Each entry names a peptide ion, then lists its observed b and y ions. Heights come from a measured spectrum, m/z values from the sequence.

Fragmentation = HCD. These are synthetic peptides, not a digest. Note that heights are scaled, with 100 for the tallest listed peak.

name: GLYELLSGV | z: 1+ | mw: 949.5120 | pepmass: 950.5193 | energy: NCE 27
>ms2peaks
175.108 [1.0] <y2>; 262.140 [8.0] <y3>;
334.176 [14.0] <b3>; 375.224 [8.0] <y4>;
463.219 [58.0] <b4>; 488.308 [13.0] <y5>;
576.303 [100.0] <b5>; 617.350 [6.0] <y6>;
689.387 [64.0] <b6>; 776.419 [38.0] <b7>;
780.414 [4.0] <y7>; 833.440 [11.0] <b8>

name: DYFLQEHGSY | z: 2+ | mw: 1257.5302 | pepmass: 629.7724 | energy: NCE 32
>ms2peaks
182.081 [37.1] <y1>; 269.113 [5.7] <y2>;
279.098 [100.0] <b2>; 426.166 [31.4] <b3>;
463.194 [57.1] <y4>; 539.235 [8.6] <b9²⁺>;
592.236 [28.6] <y5>; 720.295 [51.4] <y6>;
833.379 [71.4] <y7>; 980.447 [68.6] <y8>

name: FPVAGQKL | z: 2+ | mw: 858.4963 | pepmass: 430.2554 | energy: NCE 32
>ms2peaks
132.102 [11.0] <y1>; 245.128 [37.0] <b2>;
260.197 [41.0] <y2>; 308.195 [1.0] <y6²⁺>;
344.197 [8.0] <b3>; 356.721 [89.0] <y7²⁺>;
388.255 [3.0] <y3>; 415.234 [7.0] <b4>;
445.277 [29.0] <y4>; 472.255 [3.0] <b5>;
516.314 [100.0] <y5>; 600.314 [4.0] <b6>;
615.382 [65.0] <y6>; 712.435 [37.0] <y7>;
728.409 [2.0] <b7>

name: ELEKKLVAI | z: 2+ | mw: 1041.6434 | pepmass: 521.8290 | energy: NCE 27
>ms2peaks
132.102 [34.0] <y1>; 203.139 [100.0] <y2>;
243.134 [33.0] <b2>; 302.207 [7.0] <y3>;
336.244 [3.0] <y6²⁺>; 372.177 [7.0] <b3>;
400.766 [15.0] <y7²⁺>; 420.763 [7.0] <b7²⁺>;
456.282 [30.0] <b8²⁺>; 457.308 [43.0] <y8²⁺>;
543.386 [16.0] <y5>; 628.366 [7.0] <b5>;
671.481 [35.0] <y6>; 741.451 [20.0] <b6>;
800.524 [54.0] <y7>; 840.519 [58.0] <b7>;
911.556 [18.0] <b8>

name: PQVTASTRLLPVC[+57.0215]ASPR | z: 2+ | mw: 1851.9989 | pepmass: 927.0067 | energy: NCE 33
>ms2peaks
175.119 [29.8] <y1>; 226.119 [97.9] <b2>;
272.172 [38.3] <y2>; 325.187 [44.7] <b3>;
359.204 [8.5] <y3>; 426.235 [8.5] <b4>;
430.241 [8.5] <y4>; 497.272 [6.4] <b5>;
590.271 [8.5] <y5>; 678.874 [8.5] <y12²⁺>;
714.393 [10.6] <y13²⁺>; 786.393 [100.0] <y7>;
791.424 [6.4] <b15²⁺>; 814.451 [8.5] <y15²⁺>;
841.453 [27.7] <b8>; 899.477 [27.7] <y8>;
954.537 [8.5] <b9>; 1012.561 [44.7] <y9>;
1067.621 [70.2] <b10>; 1263.742 [12.8] <b12>;
1581.842 [21.3] <b15>

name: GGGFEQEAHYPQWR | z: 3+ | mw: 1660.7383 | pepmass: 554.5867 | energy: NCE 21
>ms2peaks
115.050 [7.0] <b2>; 172.072 [6.0] <b3>;
293.658 [1.0] <y4²⁺>; 319.140 [8.0] <b4>;
443.720 [4.0] <y6²⁺>; 448.183 [5.0] <b5>;
457.194 [1.0] <b9²⁺>; 479.238 [11.0] <y7²⁺>;
538.725 [2.0] <b10²⁺>; 543.759 [17.0] <y8²⁺>;
576.241 [1.0] <b6>; 586.310 [9.0] <y4>;
607.789 [39.0] <y9²⁺>; 672.310 [100.0] <y10²⁺>;
705.284 [1.0] <b7>; 745.844 [20.0] <y11²⁺>;
749.373 [3.0] <y5>; 774.355 [30.0] <y12²⁺>;
913.380 [1.0] <b9>

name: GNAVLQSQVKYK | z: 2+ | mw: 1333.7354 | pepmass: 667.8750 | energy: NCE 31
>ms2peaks
147.113 [9.0] <y1>; 172.072 [37.0] <b2>;
243.109 [94.0] <b3>; 310.176 [19.0] <y2>;
342.177 [28.0] <b4>; 438.271 [16.0] <y3>;
440.748 [2.0] <y7²⁺>; 455.261 [7.0] <b5>;
497.290 [12.0] <y8²⁺>; 537.340 [9.0] <y4>;
546.824 [13.0] <y9²⁺>; 582.343 [11.0] <y10²⁺>;
583.320 [2.0] <b6>; 639.364 [2.0] <y11²⁺>;
665.398 [6.0] <y5>; 752.430 [40.0] <y6>;
798.410 [1.0] <b8>; 880.489 [46.0] <y7>;
897.479 [3.0] <b9>; 993.573 [100.0] <y8>;
1092.641 [19.0] <y9>; 1163.678 [7.0] <y10>;
1188.637 [4.0] <b11>

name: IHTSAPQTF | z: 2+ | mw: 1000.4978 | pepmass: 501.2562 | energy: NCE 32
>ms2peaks
166.086 [65.0] <y1>; 251.150 [50.0] <b2>;
267.134 [61.0] <y2>; 304.164 [8.0] <b6²⁺>;
352.198 [16.0] <b3>; 368.193 [4.0] <b7²⁺>;
439.230 [8.0] <b4>; 510.267 [100.0] <b5>;
607.320 [11.0] <b6>; 735.378 [38.0] <b7>;
836.426 [5.0] <b8>

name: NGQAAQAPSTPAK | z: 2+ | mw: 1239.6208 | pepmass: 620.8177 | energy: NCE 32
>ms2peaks
147.113 [12.0] <y1>; 172.072 [16.0] <b2>;
300.130 [67.0] <b3>; 315.203 [62.0] <y3>;
371.167 [25.0] <b4>; 416.250 [10.0] <y4>;
442.204 [10.0] <b5>; 503.282 [3.0] <y5>;
600.335 [100.0] <y6>; 641.300 [8.0] <b7>;
671.372 [62.0] <y7>; 799.431 [41.0] <y8>;
870.468 [79.0] <y9>; 941.505 [87.0] <y10>

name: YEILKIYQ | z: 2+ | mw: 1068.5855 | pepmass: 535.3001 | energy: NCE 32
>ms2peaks
147.076 [32.3] <y1>; 293.113 [100.0] <b2>;
310.140 [27.9] <y2>; 406.197 [20.6] <b3>;
423.224 [8.8] <y3>; 551.319 [47.1] <y4>;
664.403 [47.1] <y5>; 760.460 [22.1] <b6>;
777.487 [45.6] <y6>; 906.529 [11.8] <y7>